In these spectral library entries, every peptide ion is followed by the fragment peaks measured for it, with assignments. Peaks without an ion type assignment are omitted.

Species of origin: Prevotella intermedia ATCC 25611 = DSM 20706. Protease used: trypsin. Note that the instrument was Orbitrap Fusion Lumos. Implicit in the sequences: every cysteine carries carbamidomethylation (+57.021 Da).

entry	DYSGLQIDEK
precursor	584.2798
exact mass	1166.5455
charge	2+
m/z  intensidade  atribuição
86.096  25  Imm-L/I
88.039  15  a1
101.071  11  Imm-Q
129.102  43  y1-H2O
130.086  14  y1-NH3
136.075  107  Imm-Y
147.112  37  y1
242.149  28  internal LQ
251.102  1000  a2
258.145  90  y2-H2O
261.087  13  b2-H2O
276.155  102  y2
279.097  166  b2
299.171  34  internal GLQ
348.118  19  b3-H2O
357.176  19  internal QID
366.129  30  b3
373.171  14  y3-H2O
386.203  65  internal SGLQ
391.182  130  y3
405.140  31  b4-H2O
423.150  14  b4
436.229  13  y8-H2O^2
504.266  130  y4
508.240  15  a5
536.234  13  b5
614.314  78  y5-H2O
615.300  63  y5-NH3
632.324  120  y5
745.407  68  y6
802.429  221  y7
871.451  29  y8-H2O
889.461  548  y8
$$$$
Conf.: almost certain, 99%

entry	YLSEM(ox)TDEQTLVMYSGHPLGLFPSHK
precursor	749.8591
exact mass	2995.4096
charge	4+
m/z  intensidade  atribuição
110.071  161  Imm-H
136.075  295  Imm-Y
187.144  73  internal TL-CO
215.139  62  internal TL
217.082  61  internal SE
249.159  404  a2
277.154  188  b2
282.120  59  internal SGH
284.172  90  y2
364.117  78  internal SEM(ox)
445.183  135  internal YSGH
468.256  399  y4
498.288  56  y9^2
566.816  63  y10^2
595.328  72  y11^2
615.325  152  y5
638.843  215  y12^2
640.264  84  b5
720.374  553  y13^2
776.889  53  y14-H2O^2
785.429  147  y7
785.895  945  y14^2
826.425  62  y15-H2O^2
826.926  74  y15-H2O^2 13C
835.429  843  y15^2
856.338  167  b7
891.970  195  y16^2
892.472  242  y16^2 13C
898.513  72  y8
942.493  168  y17^2
967.372  54  b8-H2O
977.554  96  y9-H2O
985.380  124  b8
995.566  1000  y9
1113.437  151  b9
1132.620  53  y10
1189.643  63  y11
1196.476  348  b10-H2O
1214.484  195  b10
1276.675  92  y12
$$$$
Conf.: almost certain, 99%

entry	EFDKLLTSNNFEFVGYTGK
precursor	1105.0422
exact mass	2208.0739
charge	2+
m/z  intensidade  atribuição
120.080  142  Imm-F
129.102  758  y1-H2O
136.075  383  Imm-Y
147.112  161  y1
204.134  411  y2
244.129  417  internal DK
249.123  277  a2
259.108  135  b2-H2O
277.119  138  b2
305.182  541  y3
374.135  150  b3-H2O
392.146  112  b3
468.246  201  y4
502.229  152  b4-H2O
520.240  175  b4
525.266  1000  y5
605.328  162  a5
615.313  639  b5-H2O
624.335  418  y6
633.324  433  b5
728.394  125  b6-H2O
746.404  166  b6
771.403  386  y7
1047.516  151  y9
1096.540  114  precursor-NH3^2
1162.572  196  b10
1275.598  134  y11
1362.630  267  y12
1463.680  378  y13
1576.755  300  y14
1577.762  334  y14 13C
1689.842  183  y15
$$$$
Conf.: almost certain, 99%

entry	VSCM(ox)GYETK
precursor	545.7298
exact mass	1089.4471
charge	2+
m/z  intensidade  atribuição
84.081  268  Imm-K-NH3
129.103  1000  y1-H2O
130.087  234  y1-NH3
133.044  234  Imm-C(cam)
136.076  96  Imm-Y
147.113  467  y1
159.114  654  a2
187.109  379  b2
230.151  211  y2-H2O
248.072  165  internal SC
248.162  518  y2
329.128  158  b3-H2O
347.140  83  b3
359.194  153  y3-H2O
377.203  136  y3
420.685  251  y7-CH4SO^2
443.677  99  y7-H2O^2
452.684  491  y7^2
464.198  112  y8-CH4SO^2
496.201  407  y8^2
536.727  199  precursor-H2O^2
540.268  98  y4
597.292  736  y5
680.330  315  y6-CH4SO
744.328  629  y6
840.360  364  y7-CH4SO
904.359  563  y7
927.393  638  y8-CH4SO
973.377  154  y8-H2O
991.391  832  y8
$$$$
Conf.: almost certain, 99%